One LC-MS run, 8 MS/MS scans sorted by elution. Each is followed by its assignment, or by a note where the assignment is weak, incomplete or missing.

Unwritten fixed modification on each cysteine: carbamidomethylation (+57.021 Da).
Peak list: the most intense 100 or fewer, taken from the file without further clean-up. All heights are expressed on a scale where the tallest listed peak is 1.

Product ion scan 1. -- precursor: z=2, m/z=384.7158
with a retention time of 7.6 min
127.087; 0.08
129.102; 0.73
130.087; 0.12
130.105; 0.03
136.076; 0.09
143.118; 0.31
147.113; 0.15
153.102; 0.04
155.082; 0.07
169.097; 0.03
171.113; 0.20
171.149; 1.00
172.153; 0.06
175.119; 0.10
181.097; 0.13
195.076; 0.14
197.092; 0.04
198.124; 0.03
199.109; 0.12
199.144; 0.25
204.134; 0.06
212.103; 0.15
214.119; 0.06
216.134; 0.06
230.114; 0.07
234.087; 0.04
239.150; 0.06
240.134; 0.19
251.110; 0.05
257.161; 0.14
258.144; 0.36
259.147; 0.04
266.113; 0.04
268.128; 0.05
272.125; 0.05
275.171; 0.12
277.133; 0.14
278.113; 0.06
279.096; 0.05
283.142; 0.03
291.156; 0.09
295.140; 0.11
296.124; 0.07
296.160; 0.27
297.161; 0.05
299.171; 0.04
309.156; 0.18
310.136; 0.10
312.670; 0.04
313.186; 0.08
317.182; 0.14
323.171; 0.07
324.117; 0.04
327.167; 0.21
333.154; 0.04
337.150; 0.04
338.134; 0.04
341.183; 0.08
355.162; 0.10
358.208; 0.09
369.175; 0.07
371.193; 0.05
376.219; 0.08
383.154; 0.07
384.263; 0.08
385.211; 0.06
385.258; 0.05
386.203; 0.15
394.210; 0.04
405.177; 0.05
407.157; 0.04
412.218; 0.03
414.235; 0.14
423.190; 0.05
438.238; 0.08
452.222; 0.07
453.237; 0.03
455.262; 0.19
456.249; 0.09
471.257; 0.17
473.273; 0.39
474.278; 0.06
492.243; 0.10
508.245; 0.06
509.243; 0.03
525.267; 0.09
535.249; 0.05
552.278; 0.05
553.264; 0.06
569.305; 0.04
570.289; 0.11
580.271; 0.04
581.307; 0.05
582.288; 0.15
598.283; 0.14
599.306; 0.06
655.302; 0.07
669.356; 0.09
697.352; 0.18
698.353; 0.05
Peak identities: 147.11 (y1); 275.17 (y2); 376.22 (y3); 473.27 (y4); 570.29 (y5); 669.36 (y6); 199.14 (b2); 296.16 (b3); 129.10 (y1-H2O); 130.09 (y1-NH3); 257.16 (y2-H2O); 258.14 (y2-NH3); 358.21 (y3-H2O); 455.26 (y4-H2O); 456.25 (y4-NH3); 552.28 (y5-H2O); 553.26 (y5-NH3); 277.13 (y5-NH3++); 171.15 (a2); 278.11 (int. N(-nh3)PT-H2O); 296.12 (int. N(-nh3)PT); 309.16 (int. PTQ-H2O); 327.17 (int. PTQ); 130.11 (y1-H2O 13C); 172.15 (a2 13C); 259.15 (y2-NH3 13C); 297.16 (b3 13C); 474.28 (y4 13C)
Top candidate: VVN(-nh3)PTQK
Match probability: 75%
Other possibilities: something unlisted (prob. 25%)

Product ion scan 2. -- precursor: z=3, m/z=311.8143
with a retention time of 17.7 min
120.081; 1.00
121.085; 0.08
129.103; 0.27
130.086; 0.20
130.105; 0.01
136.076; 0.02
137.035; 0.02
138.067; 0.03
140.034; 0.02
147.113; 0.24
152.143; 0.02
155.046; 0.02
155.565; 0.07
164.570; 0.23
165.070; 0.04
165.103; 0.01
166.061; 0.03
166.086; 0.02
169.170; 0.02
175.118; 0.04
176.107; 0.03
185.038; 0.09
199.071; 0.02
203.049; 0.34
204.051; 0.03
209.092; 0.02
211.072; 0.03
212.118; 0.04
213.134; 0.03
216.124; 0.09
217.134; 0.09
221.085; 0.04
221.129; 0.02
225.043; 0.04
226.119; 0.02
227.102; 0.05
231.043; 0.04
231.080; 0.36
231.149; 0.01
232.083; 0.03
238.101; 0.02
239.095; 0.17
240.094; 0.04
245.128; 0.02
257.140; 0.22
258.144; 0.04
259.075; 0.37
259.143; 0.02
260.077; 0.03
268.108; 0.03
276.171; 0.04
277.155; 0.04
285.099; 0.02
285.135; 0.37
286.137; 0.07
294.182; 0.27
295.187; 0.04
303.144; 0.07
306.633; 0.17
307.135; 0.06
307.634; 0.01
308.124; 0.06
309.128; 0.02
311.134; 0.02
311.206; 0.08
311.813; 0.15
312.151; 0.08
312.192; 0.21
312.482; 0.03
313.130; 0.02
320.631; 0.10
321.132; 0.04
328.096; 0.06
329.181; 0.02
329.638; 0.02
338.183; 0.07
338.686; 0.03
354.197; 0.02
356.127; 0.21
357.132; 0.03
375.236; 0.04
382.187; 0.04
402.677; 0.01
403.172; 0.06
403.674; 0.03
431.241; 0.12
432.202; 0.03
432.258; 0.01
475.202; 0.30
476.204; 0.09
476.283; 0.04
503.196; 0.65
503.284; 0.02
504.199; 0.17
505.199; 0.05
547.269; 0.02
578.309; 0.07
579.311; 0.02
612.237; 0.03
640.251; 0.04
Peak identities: 147.11 (y1); 294.18 (y2); 431.24 (y3); 216.12 (y3++); 578.31 (y4); 338.18 (y5++); 259.08 (b2); 356.13 (b3); 503.20 (b4); 640.25 (b5); 320.63 (b5++); 129.10 (y1-H2O); 130.09 (y1-NH3); 276.17 (y2-H2O); 277.16 (y2-NH3); 231.08 (a2); 475.20 (a4); 311.81 (p+++); 209.09 (int. E(-h2o)P); 217.13 (int. PF-CO); 245.13 (int. PF); 257.14 (int. FH-CO); 285.14 (int. FH); 382.19 (int. PFH); 432.20 (int. FHF); 120.08 (Imm-F); 121.09 (Imm-F 13C); 130.11 (y1-H2O 13C); 232.08 (a2 13C); 258.14 (int. FH-CO 13C); 260.08 (b2 13C); 286.14 (int. FH 13C); 295.19 (y2 13C); 312.15 (p+++ 13C); 312.48 (p+++ 13C2); 321.13 (b5++ 13C); 338.69 (y5++ 13C); 357.13 (b3 13C); 476.20 (a4 13C); 504.20 (b4 13C); 505.20 (b4 13C2); 579.31 (y4 13C)
Top candidate: M(ox)E(-h2o)PFHFK
Match probability: 90%
Other possibilities: n/a
Modified residues: oxidation on M1 and dehydration on E2
Monoisotopic mass: 932.4215 Da
Organism: Homo sapiens

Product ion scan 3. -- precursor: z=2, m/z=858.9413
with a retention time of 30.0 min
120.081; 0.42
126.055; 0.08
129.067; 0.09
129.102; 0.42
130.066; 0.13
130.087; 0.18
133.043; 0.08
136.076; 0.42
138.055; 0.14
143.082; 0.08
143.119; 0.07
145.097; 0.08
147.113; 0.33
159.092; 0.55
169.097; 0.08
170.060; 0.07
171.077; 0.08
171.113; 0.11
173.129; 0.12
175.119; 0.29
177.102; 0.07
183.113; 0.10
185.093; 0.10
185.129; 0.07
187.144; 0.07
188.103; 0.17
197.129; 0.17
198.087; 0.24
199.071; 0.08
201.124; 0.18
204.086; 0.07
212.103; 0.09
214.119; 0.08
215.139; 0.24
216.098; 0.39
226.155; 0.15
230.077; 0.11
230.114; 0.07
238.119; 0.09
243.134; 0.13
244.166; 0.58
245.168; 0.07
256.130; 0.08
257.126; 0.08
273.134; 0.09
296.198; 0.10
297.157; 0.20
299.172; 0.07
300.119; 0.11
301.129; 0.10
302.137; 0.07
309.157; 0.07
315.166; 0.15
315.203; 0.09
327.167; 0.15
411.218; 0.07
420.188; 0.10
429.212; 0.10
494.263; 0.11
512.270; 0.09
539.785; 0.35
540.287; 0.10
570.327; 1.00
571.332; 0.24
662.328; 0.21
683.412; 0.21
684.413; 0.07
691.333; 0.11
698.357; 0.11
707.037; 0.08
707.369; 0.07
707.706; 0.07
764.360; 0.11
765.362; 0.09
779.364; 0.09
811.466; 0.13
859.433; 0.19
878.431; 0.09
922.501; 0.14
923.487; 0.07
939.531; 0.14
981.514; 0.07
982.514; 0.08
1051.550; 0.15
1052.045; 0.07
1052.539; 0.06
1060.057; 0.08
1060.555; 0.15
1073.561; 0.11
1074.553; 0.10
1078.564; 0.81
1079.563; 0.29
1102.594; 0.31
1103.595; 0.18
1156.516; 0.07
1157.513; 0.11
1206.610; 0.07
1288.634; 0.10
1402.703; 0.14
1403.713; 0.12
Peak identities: 147.11 (y1); 244.17 (y2); 315.20 (y3); 570.33 (y6); 683.41 (y7); 811.47 (y8); 939.53 (y9); 1102.59 (y10); 216.10 (b2); 315.17 (b3); 429.21 (b4); 1402.70 (b12); 129.10 (y1-H2O); 130.09 (y1-NH3); 226.16 (y2-H2O); 922.50 (y9-NH3); 198.09 (b2-H2O); 199.07 (b2-NH3); 297.16 (b3-H2O); 188.10 (a2); 212.10 (int. GTA-H2O); 230.11 (int. GTA); 238.12 (int. PGT-H2O); 256.13 (int. PGT); 327.17 (int. PGTA); 420.19 (int. YQQ); 136.08 (Imm-Y); 159.09 (Imm-W); 245.17 (y2 13C); 571.33 (y6 13C); 684.41 (y7 13C); 1103.60 (y10 13C); 1403.71 (b12 13C)
Top candidate: NTVNWYQQLPGTAPK
Match probability: 99%
Other possibilities: n/a
Modified residues: none
Monoisotopic mass: 1715.8631 Da
Organism: Homo sapiens
Specificity: one end was not made by the enzyme

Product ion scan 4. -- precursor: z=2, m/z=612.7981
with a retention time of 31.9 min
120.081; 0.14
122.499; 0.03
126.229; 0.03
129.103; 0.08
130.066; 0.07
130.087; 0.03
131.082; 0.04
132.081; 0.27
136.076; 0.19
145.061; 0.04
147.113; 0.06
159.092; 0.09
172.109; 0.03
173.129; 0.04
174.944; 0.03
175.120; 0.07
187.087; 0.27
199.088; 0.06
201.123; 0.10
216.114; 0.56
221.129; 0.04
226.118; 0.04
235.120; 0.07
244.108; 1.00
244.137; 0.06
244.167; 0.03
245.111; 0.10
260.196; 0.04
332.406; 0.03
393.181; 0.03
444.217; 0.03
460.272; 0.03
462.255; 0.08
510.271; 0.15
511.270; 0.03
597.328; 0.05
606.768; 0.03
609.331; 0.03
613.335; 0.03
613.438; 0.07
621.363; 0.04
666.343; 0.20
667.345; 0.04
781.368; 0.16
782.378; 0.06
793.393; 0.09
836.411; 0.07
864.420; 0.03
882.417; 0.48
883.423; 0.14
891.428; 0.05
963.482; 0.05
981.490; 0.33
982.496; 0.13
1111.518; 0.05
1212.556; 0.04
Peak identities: 147.11 (y1); 260.20 (y2); 462.26 (y4); 609.33 (y5); 666.34 (y6); 781.37 (y7); 882.42 (y8); 981.49 (y9); 244.11 (b2); 444.22 (b4); 129.10 (y1-H2O); 130.09 (y1-NH3); 864.42 (y8-H2O); 963.48 (y9-H2O); 216.11 (a2); 173.13 (int. VT-CO); 201.12 (int. VT); 120.08 (Imm-F); 159.09 (Imm-W); 245.11 (b2 13C); 667.35 (y6 13C); 782.38 (y7 13C); 883.42 (y8 13C); 982.50 (y9 13C)
Top candidate: GWVTDGFS(fo)SLK
Match probability: 45%
Other possibilities: GWVTDGFSS(fo)LK (prob. 45%)
Too few site-determining ions to place the modification firmly.
Organism: Homo sapiens

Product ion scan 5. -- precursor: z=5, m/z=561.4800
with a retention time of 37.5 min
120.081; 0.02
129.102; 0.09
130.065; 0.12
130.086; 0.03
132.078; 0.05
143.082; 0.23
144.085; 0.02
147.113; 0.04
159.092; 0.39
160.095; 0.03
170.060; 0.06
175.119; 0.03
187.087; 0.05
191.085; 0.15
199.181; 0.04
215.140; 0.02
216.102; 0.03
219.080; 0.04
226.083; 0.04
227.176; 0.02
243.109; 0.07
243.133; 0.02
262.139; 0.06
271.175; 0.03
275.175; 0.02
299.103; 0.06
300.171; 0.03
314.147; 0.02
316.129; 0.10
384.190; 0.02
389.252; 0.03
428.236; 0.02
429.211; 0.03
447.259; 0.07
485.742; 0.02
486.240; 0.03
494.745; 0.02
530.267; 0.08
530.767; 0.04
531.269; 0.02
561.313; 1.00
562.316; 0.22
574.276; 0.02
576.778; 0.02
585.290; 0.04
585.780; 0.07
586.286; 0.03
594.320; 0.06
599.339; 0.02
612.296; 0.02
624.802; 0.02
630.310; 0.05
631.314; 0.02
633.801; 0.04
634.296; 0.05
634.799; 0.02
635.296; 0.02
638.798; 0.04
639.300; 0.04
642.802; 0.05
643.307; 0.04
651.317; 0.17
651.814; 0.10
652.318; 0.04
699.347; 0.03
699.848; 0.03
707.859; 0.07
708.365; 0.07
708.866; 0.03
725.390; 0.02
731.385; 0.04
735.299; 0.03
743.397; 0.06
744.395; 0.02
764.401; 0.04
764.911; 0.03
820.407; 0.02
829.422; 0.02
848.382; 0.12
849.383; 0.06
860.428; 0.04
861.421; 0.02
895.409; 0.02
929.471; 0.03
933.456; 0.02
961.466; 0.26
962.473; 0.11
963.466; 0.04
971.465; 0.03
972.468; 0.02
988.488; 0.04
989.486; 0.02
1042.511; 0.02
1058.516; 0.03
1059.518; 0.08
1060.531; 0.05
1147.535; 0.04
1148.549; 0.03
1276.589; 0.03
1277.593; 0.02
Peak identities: 147.11 (y1); 262.14 (y2); 447.26 (y4); 594.32 (y5); 731.39 (y6); 860.43 (y7); 988.49 (y8); 494.75 (y8++); 1059.52 (y9); 530.27 (y9++); 651.32 (y11++); 707.86 (y12++); 764.40 (y13++); 735.30 (b7); 848.38 (b8); 961.47 (b9); 1147.54 (b10); 574.28 (b10++); 1276.59 (b11); 638.80 (b11++); 129.10 (y1-H2O); 130.09 (y1-NH3); 971.47 (y8-NH3); 485.74 (y8-H2O++); 585.29 (y10-H2O++); 585.78 (y10-NH3++); 642.80 (y11-NH3++); 699.35 (y12-NH3++); 820.41 (y14-NH3++); 199.18 (int. LI-CO); 215.14 (int. D(me)L-CO); 227.18 (int. LI); 243.11 (int. NQ); 243.13 (int. D(me)L); 300.17 (int. IW); 314.15 (int. NQA); 316.13 (int. WE); 429.21 (int. IWE); 120.08 (Imm-F); 159.09 (Imm-W); 160.10 (Imm-W 13C); 530.77 (y9++ 13C); 531.27 (y9++ 13C2); 586.29 (y10-NH3++ 13C); 639.30 (b11++ 13C); 643.31 (y11-NH3++ 13C); 651.81 (y11++ 13C); 652.32 (y11++ 13C2); 699.85 (y12-NH3++ 13C); 708.37 (y12++ 13C); 708.87 (y12++ 13C2); 849.38 (b8 13C); 962.47 (b9 13C); 972.47 (y8-NH3 13C); 989.49 (y8 13C); 1277.59 (b11 13C)
Top candidate: SM(ox)GGKED(me)LIWELLNQAQEHFGKDK
Match probability: 30%
Other possibilities: SM(ox)GGKE(me)DLIWELLNQAQEHFGKDK (prob. 30%); SM(ox)GGK(me)EDLIWELLNQAQEHFGKDK (prob. 25%)
Too few site-determining ions to place the modification firmly.
Organism: Homo sapiens

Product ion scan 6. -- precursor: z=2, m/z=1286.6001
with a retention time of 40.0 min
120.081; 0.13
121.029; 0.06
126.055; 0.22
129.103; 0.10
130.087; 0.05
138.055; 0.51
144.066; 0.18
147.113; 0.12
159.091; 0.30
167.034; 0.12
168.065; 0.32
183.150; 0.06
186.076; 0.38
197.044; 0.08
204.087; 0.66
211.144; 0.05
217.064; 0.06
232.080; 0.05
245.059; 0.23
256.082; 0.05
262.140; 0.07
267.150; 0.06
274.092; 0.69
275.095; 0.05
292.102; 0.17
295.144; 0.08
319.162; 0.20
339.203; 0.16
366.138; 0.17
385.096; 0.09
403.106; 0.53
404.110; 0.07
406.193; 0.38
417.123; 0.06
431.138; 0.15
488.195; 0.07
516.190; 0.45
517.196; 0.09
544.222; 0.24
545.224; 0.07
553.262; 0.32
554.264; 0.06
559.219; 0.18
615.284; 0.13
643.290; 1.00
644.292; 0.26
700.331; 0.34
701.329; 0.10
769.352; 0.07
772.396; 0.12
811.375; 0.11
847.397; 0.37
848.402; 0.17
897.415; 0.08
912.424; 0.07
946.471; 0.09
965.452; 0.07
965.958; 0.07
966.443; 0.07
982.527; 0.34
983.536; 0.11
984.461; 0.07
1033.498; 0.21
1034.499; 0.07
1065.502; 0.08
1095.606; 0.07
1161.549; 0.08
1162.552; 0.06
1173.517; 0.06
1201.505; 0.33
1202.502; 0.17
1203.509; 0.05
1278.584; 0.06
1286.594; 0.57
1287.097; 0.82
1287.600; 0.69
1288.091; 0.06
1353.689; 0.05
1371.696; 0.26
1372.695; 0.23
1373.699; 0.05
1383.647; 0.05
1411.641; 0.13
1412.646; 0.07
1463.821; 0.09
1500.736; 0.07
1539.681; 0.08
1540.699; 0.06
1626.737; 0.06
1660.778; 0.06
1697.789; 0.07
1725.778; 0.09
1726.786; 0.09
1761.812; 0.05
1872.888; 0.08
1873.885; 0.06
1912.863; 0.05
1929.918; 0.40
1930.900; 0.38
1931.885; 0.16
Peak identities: 147.11 (y1); 262.14 (y2); 319.16 (y3); 406.19 (y4); 553.26 (y5); 700.33 (y6); 847.40 (y7); 946.47 (y8); 1033.50 (y9); 1161.55 (y10); 1371.70 (y12); 1500.74 (y13); 1660.78 (y14); 1761.81 (y15); 1929.92 (y17); 965.45 (y17++); 245.06 (b2); 431.14 (b3); 544.22 (b4); 643.29 (b5); 811.38 (b7); 912.42 (b8); 1201.51 (b10); 1411.64 (b12); 1539.68 (b13); 1626.74 (b14); 1725.78 (b15); 1872.89 (b16); 129.10 (y1-H2O); 130.09 (y1-NH3); 1353.69 (y12-H2O); 1912.86 (y17-NH3); 217.06 (a2); 1383.65 (a12); 1286.59 (p++); 183.15 (int. PI-CO); 211.14 (int. PI); 267.15 (int. FF-CO); 295.14 (int. FF); 339.20 (int. PIQ); 559.22 (int. PATCE); 120.08 (Imm-F); 159.09 (Imm-W); 545.22 (b4 13C); 554.26 (y5 13C); 644.29 (b5 13C); 701.33 (y6 13C); 848.40 (y7 13C); 965.96 (y17++ 13C); 1034.50 (y9 13C); 1162.55 (y10 13C); 1202.50 (b10 13C); 1203.51 (b10 13C2); 1287.10 (p++ 13C); 1287.60 (p++ 13C2); 1372.70 (y12 13C); 1373.70 (y12 13C2); 1412.65 (b12 13C); 1726.79 (b15 13C); 1873.89 (b16 13C)
Top candidate: M(ox)D(-h2o)WLVPATCEPIQSVFFFSGDK
Match probability: 80%
Other possibilities: MD(-h2o)W(ox)LVPATCEPIQSVFFFSGDK (prob. 10%)
Too few site-determining ions to place the modification firmly.
Organism: Homo sapiens

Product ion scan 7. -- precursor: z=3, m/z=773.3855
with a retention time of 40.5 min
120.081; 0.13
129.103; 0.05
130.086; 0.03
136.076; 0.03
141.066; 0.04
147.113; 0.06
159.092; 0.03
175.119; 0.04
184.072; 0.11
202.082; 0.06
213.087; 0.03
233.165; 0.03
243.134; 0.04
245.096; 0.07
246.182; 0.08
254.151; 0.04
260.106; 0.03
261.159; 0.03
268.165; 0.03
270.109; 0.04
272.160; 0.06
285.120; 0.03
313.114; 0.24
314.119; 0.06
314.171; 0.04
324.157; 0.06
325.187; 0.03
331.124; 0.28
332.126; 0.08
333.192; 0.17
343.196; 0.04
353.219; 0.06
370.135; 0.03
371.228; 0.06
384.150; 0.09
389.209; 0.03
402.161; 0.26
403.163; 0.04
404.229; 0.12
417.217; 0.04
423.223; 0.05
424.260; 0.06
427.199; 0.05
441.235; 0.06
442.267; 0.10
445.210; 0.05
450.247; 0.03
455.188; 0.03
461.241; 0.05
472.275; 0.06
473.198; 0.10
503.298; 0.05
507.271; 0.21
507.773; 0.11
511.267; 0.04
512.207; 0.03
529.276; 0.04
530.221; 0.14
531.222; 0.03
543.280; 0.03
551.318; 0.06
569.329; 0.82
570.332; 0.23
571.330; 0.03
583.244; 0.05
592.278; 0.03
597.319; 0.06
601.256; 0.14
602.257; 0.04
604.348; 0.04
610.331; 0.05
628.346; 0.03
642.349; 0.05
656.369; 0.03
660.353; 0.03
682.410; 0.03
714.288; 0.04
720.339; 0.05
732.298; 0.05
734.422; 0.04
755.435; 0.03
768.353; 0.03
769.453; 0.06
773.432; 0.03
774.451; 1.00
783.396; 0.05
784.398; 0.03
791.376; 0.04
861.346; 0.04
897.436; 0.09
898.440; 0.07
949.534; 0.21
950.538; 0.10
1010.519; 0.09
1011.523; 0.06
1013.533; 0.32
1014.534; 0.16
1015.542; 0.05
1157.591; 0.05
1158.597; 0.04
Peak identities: 147.11 (y1); 246.18 (y2); 472.28 (y4); 569.33 (y5); 682.41 (y6); 769.45 (y7); 1013.53 (y9); 507.27 (y9++); 202.08 (b2); 331.12 (b3); 402.16 (b4); 473.20 (b5); 530.22 (b6); 601.26 (b7); 732.30 (b8); 129.10 (y1-H2O); 130.09 (y1-NH3); 551.32 (y5-H2O); 949.53 (y9-CH4SO); 184.07 (b2-H2O); 313.11 (b3-H2O); 384.15 (b4-H2O); 455.19 (b5-H2O); 512.21 (b6-H2O); 583.24 (b7-H2O); 714.29 (b8-H2O); 233.17 (int. FL-CO); 243.13 (int. LE); 245.10 (int. PM(ox)); 260.11 (int. GAM); 261.16 (int. FL); 314.12 (int. PM(ox)S-H2O); 314.17 (int. LEA); 324.16 (int. PPE); 332.13 (int. PM(ox)S); 423.22 (int. PPEV); 445.21 (int. IPM(ox)S); 461.24 (int. FLEA); 120.08 (Imm-F); 403.16 (b4 13C); 507.77 (y9++ 13C); 531.22 (b6 13C); 570.33 (y5 13C); 571.33 (y5 13C2); 602.26 (b7 13C); 950.54 (y9-CH4SO 13C); 1014.53 (y9 13C); 1015.54 (y9 13C2)
Top candidate: (carb)-GTEAAGAMFLEAIPM(ox)SIPPEVK
Match probability: 85%
Other possibilities: something unlisted (prob. 15%)
Modified residues: carbamylation on the N-terminus and oxidation on M15
Monoisotopic mass: 2317.1334 Da
Organism: Homo sapiens

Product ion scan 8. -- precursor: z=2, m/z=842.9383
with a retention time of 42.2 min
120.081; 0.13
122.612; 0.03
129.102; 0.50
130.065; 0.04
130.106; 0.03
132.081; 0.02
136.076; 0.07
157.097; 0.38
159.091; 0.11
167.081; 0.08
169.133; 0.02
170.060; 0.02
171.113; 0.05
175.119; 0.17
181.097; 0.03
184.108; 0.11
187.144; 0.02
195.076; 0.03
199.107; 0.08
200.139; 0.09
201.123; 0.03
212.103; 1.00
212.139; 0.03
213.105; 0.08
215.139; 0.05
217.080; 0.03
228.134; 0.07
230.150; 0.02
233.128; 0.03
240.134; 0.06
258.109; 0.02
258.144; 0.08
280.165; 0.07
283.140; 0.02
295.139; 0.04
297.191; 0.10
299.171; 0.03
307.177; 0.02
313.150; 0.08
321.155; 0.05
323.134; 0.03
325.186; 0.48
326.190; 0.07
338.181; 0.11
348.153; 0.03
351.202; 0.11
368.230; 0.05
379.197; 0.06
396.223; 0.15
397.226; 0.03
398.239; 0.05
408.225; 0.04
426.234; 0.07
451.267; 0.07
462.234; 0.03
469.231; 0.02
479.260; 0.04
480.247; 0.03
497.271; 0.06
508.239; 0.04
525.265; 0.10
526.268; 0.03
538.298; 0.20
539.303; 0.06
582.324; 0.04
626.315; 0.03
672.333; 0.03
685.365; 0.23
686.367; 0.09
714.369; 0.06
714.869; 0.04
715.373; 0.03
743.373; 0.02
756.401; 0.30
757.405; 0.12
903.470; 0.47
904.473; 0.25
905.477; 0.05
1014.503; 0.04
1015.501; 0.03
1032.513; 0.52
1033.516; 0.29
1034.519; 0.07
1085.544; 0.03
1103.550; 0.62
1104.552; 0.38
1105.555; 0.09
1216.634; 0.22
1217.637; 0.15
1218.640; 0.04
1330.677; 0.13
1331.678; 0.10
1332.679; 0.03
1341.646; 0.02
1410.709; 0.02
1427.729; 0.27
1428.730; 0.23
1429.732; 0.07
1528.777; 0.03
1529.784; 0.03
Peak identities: 175.12 (y1); 338.18 (y2); 451.27 (y3); 538.30 (y4); 685.37 (y5); 756.40 (y6); 903.47 (y7); 1032.51 (y8); 1103.55 (y9); 1216.63 (y10); 1330.68 (y11); 1427.73 (y12); 714.37 (y12++); 1528.78 (y13); 157.10 (b1); 258.14 (b2); 582.32 (b5); 321.16 (y2-NH3); 1014.50 (y8-H2O); 1085.54 (y9-H2O); 1410.71 (y12-NH3); 240.13 (b2-H2O); 129.10 (a1); 230.15 (a2); 171.11 (int. TP-CO); 181.10 (int. TP-H2O); 184.11 (int. PN-CO); 199.11 (int. TP); 200.14 (int. NL-CO); 201.12 (int. SL); 212.10 (int. PN); 228.13 (int. NL); 295.14 (int. TPN-H2O); 299.17 (int. NLA); 313.15 (int. TPN); 325.19 (int. PNL); 348.15 (int. AEF); 396.22 (int. PNLA); 426.23 (int. TPNL); 525.27 (int. PNLAE); 672.33 (int. PNLAEF); 120.08 (Imm-F); 136.08 (Imm-Y); 130.11 (a1 13C); 213.11 (int. PN 13C); 326.19 (int. PNL 13C); 397.23 (int. PNLA 13C); 526.27 (int. PNLAE 13C); 539.30 (y4 13C); 686.37 (y5 13C); 714.87 (y12++ 13C); 715.37 (y12++ 13C2); 757.41 (y6 13C); 904.47 (y7 13C); 905.48 (y7 13C2); 1015.50 (y8-H2O 13C); 1033.52 (y8 13C); 1034.52 (y8 13C2); 1104.55 (y9 13C); 1105.56 (y9 13C2); 1217.64 (y10 13C); 1218.64 (y10 13C2); 1331.68 (y11 13C); 1332.68 (y11 13C2); 1428.73 (y12 13C); 1429.73 (y12 13C2); 1529.78 (y13 13C)
Top candidate: (carb)-ITPNLAEFAFSLYR
Match probability: 90%
Other possibilities: n/a
Modified residues: carbamylation on the N-terminus
Monoisotopic mass: 1683.8621 Da
Organism: Homo sapiens

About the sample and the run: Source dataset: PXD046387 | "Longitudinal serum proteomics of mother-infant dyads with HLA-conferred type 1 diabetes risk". Taxonomy: Homo sapiens. Sample conditions: material: serum; clinical group: HLA-conferred type 1 diabetes risk; time: time of delivery. enzyme=trypsin. Fragmentation was carried out by HCD, with Q Exactive HF as the instrument.